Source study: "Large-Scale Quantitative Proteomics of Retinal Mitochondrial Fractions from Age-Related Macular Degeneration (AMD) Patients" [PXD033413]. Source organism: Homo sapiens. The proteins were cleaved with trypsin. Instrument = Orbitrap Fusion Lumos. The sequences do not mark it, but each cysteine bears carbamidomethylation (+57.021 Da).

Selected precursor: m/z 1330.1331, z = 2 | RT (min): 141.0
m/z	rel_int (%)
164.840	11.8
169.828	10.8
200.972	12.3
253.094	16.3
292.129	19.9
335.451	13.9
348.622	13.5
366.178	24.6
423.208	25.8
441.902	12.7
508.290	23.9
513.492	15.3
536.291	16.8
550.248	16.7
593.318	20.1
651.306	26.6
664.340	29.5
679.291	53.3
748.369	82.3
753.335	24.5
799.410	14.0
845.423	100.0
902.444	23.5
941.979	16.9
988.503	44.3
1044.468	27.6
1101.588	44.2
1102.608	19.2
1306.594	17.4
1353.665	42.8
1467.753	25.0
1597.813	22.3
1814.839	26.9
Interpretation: DHLPPPEEEPLVLMCGPPPMIQY
Estimated confidence: good
Next best: none
Mods: only the fixed ones; Elemental formula: C120H183N27O35S3; Calculated mass: 2658.2532 Da; Bond coverage: 9 of 22; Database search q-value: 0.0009; Source protein: NADH-cytochrome b5 reductase 3 (CYB5R3, P00387); Taxon: Homo sapiens; Specificity: one end was not made by the enzyme; Order not shown by the fragments: D1-H2, P4-E9, P10-V12, L13-M14, P19-Y23
Ion assignments:
- 845.423: y7
- 748.369: y6
- 679.291: internal PPPEEE
- 1353.665: b12
- 1044.468: b9
- 1814.839: b16
- 651.306: y5
- 423.208: internal PPPM
- 366.178: b3
- 902.444: y8
- 1597.813: b14
- 292.129: y2-H2O
- 1306.594: y11
- 536.291: internal PPPMI
- 550.248: internal PPPEE
- 253.094: b2
- 799.410: b14 2+